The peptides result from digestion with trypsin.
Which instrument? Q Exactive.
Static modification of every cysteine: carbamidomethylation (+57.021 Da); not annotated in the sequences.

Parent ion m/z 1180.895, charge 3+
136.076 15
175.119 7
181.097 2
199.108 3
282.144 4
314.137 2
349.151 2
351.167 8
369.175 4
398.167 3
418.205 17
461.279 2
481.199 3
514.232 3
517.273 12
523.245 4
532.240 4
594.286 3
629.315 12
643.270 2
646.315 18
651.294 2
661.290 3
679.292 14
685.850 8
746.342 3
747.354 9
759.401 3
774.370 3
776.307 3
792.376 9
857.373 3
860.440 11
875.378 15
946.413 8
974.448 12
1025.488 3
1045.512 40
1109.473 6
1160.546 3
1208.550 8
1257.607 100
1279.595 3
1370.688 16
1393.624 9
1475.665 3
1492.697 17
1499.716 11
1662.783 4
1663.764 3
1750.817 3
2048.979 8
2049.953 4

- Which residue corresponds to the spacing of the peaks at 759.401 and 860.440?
  Peak-to-peak difference 101.039; matches threonine (T), residue mass 101.048.

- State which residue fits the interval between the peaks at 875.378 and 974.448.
  The two peaks differ by 99.070; this matches valine (V), residue mass 99.068.

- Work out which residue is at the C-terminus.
  R, that is, arginine.

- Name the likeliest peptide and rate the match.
  VPDTAFDEVAYANVPTTSYELPDGQTIEVGADR, confident, 99%

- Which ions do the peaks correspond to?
  136.076: imm Y, 175.119: y1+, 181.097: y3++, 199.108: int(PT), 314.137: int(PDT), 349.151: int(YAN), 398.167: int(PDGQ), 418.205: y4+, 517.273: y5+, 532.240: int(PDTAF), 629.315: y12++, 646.315: y6+, 679.292: int(PTTSYE), 685.850: y13++, 746.342: b7+, 759.401: y7+, 857.373: b8-H2O+, 860.440: y8+, 875.378: b8+, 974.448: b9+, 1160.546: y11+, 1208.550: b11+, 1257.607: y12+, 1279.595: b12+, 1370.688: y13+, 1393.624: b13+, 1475.665: b14-NH3+, 1492.697: b14+, 1662.783: y15+, 1663.764: y31-H2O++, 2048.979: y19+

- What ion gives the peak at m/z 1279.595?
  Ion b12+ is the peak at m/z 1279.595: the first 12 residues (VPDTAFDEVAYA), charge 1+.

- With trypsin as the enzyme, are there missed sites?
  No site was missed.